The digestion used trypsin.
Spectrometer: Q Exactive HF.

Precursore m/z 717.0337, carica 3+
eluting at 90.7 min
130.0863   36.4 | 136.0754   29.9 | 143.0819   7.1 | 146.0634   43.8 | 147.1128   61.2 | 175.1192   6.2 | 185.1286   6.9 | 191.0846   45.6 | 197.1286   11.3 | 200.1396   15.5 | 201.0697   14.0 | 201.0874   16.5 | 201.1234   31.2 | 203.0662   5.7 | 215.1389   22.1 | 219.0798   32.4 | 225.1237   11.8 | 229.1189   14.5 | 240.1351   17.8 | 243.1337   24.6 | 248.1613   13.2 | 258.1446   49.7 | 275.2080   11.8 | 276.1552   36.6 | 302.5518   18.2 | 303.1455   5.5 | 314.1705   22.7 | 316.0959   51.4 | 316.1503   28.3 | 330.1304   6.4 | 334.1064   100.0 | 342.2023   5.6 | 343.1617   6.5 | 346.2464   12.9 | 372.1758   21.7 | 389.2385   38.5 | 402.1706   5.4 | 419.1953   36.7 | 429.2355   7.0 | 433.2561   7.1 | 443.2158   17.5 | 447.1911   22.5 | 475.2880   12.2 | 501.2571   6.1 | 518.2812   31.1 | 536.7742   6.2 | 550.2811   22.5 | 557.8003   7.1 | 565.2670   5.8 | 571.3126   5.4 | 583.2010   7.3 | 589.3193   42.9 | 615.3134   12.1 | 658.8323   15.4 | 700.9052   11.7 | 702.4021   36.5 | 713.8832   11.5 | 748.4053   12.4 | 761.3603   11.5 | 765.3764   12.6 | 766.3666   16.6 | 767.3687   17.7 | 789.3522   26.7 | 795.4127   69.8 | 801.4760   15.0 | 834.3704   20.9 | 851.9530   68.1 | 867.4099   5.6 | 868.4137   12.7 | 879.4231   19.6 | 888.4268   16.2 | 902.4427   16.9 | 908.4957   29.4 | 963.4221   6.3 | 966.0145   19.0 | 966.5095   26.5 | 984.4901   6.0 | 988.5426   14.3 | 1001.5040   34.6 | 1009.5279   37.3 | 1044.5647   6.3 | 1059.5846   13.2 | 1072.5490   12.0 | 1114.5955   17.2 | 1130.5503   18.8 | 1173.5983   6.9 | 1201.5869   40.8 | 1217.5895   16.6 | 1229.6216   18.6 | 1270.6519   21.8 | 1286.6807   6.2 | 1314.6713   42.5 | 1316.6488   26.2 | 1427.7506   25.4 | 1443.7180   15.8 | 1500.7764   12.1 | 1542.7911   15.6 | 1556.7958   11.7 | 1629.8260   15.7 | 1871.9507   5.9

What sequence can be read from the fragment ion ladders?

For the precursor at m/z 717.0337 in charge state 3+, the neutral mass is 2148.079 Da.

y ladder, read from the C-terminal end, beginning with water plus a proton (19.018):
y1 147.1128: +128.0950 = K
y2 276.1552: +129.0424 = E
y3 389.2385: +113.0833 = L/I
y4 518.2812: +129.0427 = E
y5 589.3193: +71.0381 = A
y6 702.4021: +113.0828 = L/I
y7 801.4760: +99.0739 = V
y9 1044.5647: +243.0887 = a gap (could be D + Q, or E + N, or G + W, in either order)
y10 1173.5983: +129.0336 = E
y11 1270.6519: +97.0536 = P
From the last y ion to the whole peptide (MH+): 878.43 = residues not identified by this step

b ions: N-terminus first, starting mass one proton (1.007):
b2 219.0798: +218.0725 = a gap (could be A + M(+15.99), or M + S, in either order)
b3 334.1064: +115.0266 = D
b4 447.1911: +113.0847 = L/I

b 447.1911 plus y 1270.6519 differs from the neutral mass plus two protons by 432.25 = residues not identified by this step

Combined: [218.0725 Da]DL[432.25 Da]PE[243.0887 Da]VLAELEK. These steps give only the mass of each gap. I and L are not distinguished.

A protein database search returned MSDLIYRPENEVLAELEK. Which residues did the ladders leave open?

MS accounts for the 218.0725 gap (calc. 218.073).
IYR accounts for the 432.25 gap (calc. 432.249).
NE accounts for the 243.0887 gap (calc. 243.086).
Calculated mass 2148.077 Da; observed 2148.079 Da.

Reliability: confident
Fragment assignments: y(1)-NH3+ (130.0863), imm Y (136.0754), y(1)+ (147.1128), internal LA (185.1286), a(2)+ (191.0846), b(2)-H2O+ (201.0697), internal AE (201.0874), internal DL-CO (201.1234), internal SD (203.0662), internal EL-CO (215.1389), b(2)+ (219.0798), internal EL-H2O (225.1237), internal DL (229.1189), internal EL (243.1337), y(2)-H2O+ (258.1446), y(2)+ (276.1552), internal LAE (314.1705), b(3)-H2O+ (316.0959), internal SDL (316.1503), b(3)+ (334.1064), internal DLI (342.2023), internal NEV (343.1617), internal ELE (372.1758), y(3)+ (389.2385), a(4)+ (419.1953), internal SDLI (429.2355), internal IYR (433.2561), internal AELE (443.2158), b(4)+ (447.1911), y(4)-NH3+ (501.2571), y(4)+ (518.2812), y(5)-H2O+ (571.3126), y(5)+ (589.3193), y(6)+ (702.4021), y(12)++ (713.8832), y(13)++ (795.4127), y(7)+ (801.4760), y(14)++ (851.9530), y(15)++ (908.4957), y(16)++ (966.0145), y(16)++ iso1 (966.5095), y(17)++ (1009.5279), y(9)+ (1044.5647), y(10)+ (1173.5983), y(11)+ (1270.6519)